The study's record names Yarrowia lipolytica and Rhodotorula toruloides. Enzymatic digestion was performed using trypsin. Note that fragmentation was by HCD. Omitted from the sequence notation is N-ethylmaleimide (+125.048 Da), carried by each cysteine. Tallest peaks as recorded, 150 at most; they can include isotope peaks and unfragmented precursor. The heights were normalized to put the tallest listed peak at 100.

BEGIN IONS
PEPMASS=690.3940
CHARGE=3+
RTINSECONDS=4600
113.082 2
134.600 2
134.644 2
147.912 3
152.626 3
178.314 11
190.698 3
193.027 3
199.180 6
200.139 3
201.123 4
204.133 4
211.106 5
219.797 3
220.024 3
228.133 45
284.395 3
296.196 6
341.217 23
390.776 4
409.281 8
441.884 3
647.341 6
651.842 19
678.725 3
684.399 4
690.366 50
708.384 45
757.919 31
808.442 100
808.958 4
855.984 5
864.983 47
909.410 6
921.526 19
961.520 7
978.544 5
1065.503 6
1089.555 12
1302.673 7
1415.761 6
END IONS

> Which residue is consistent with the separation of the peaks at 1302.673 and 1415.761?
The separation is 113.088, consistent with leucine or isoleucine (L/I) at residue mass 113.084.

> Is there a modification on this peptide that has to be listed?
Modifications to report: none.

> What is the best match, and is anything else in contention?
LNLLTVLNVQSARPTGSTGK
Confidence: very strong

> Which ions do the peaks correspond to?
200.14 is a2, 201.12 is internal-TV, 204.13 is y2, 211.11 is b2-17, 228.13 is b2, 341.22 is b3, 647.34 is y7, 651.84 is y13^2, 684.40 is parent-18^3, 708.38 is y14^2, 757.92 is y15^2, 808.44 is y16^2, 855.98 is y17-18^2, 864.98 is y17^2, 921.53 is y18^2, 978.54 is y19^2, 1089.56 is y11, 1302.67 is y13, 1415.76 is y14